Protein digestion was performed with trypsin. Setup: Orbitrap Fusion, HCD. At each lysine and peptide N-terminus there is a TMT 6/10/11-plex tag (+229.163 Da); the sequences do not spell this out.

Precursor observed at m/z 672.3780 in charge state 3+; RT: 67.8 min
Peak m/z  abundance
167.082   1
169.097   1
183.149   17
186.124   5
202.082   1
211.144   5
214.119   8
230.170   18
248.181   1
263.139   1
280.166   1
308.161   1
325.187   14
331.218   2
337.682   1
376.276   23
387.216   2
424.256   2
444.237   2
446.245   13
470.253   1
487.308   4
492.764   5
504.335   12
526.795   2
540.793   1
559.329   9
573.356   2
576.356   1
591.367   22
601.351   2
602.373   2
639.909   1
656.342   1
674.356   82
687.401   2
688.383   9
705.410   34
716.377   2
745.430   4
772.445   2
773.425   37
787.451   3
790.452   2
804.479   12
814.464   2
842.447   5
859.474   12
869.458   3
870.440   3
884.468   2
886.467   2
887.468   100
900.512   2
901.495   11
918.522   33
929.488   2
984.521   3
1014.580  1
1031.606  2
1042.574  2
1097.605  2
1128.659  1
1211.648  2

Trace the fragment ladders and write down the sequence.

Precursor at m/z 672.3780 and 3+, hence neutral mass 2014.112 Da.

The y ladder begins at 19.018 (water plus a proton) and is read from the C-terminus:
y1 376.276: +357.258 = K(+229.16)
y2 504.335: +128.059 = Q
y3 591.367: +87.032 = S
y4 705.410: +114.043 = N
y5 804.479: +99.069 = V
y6 918.522: +114.043 = N
y7 1031.606: +113.084 = L/I
y8 1128.659: +97.053 = P
MH+ minus the last y ion: 886.46 = an unread stretch

Take a proton (1.007) as the start and read the b series from the N-terminus:
b1 331.218: +330.211 = T with the terminal +229.16
b2 446.245: +115.027 = D
b3 559.329: +113.084 = L/I
b4 674.356: +115.027 = D
b5 773.425: +99.069 = V
b6 887.468: +114.043 = N
b7 984.521: +97.053 = P
b8 1097.605: +113.084 = L/I
b9 1211.648: +114.043 = N

The matching sequence is TDLDVNPINVNSQK, which has a calculated mass of 2014.110 Da. The masses do not tell L from I, so that choice is not read from the ladders.

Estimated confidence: confident, 99%
Peak annotations:
887.468  b6
674.356  b4
773.425  b5
705.410  y4
918.522  y6
376.276  y1
591.367  y3
230.170  tag ion
183.149  internal-PI-CO
325.187  internal-NPI
446.245  b2
504.335  y2
804.479  y5
859.474  a6
901.495  y6-NH3
688.383  y4-NH3
559.329  b3
214.119  internal-VN
186.124  internal-VN-CO
211.144  internal-PI
487.308  y2-NH3
745.430  a5
984.521  b7
870.440  b6-NH3
787.451  y5-NH3
869.458  b6-H2O
687.401  y4-H2O
331.218  b1
1097.605  b8
573.356  y3-H2O
424.256  internal-VNPI
900.512  y6-H2O
1031.606  y7
1211.648  b9
1128.659  y8
656.342  b4-H2O
202.082  internal-NS
1014.580  y7-NH3